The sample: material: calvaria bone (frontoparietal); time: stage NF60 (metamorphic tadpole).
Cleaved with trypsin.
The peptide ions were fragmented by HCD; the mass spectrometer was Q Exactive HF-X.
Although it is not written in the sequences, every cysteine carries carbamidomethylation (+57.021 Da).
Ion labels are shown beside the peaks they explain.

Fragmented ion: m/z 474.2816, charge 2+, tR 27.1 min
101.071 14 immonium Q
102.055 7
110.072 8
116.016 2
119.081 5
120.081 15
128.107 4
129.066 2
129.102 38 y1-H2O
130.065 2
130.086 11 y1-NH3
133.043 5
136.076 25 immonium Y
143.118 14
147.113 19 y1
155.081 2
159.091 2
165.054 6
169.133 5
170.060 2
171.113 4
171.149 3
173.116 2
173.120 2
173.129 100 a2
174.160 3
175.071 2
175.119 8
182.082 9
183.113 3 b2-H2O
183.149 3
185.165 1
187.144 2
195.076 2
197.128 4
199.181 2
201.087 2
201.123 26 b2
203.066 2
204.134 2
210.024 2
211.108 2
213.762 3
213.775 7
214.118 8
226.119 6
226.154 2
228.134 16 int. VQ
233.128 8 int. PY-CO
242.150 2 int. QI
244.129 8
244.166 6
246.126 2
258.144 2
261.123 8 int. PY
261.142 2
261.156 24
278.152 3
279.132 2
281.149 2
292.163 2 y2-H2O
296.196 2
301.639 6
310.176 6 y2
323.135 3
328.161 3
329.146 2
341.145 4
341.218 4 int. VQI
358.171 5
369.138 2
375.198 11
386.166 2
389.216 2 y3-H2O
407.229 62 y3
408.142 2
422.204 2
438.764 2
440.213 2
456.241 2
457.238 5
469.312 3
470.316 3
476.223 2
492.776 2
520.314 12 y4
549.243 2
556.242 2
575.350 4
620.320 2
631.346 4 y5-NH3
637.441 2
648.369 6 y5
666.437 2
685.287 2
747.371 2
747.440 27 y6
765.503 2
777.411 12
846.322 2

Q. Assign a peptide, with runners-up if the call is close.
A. {"TVVQIPYK": 0.99}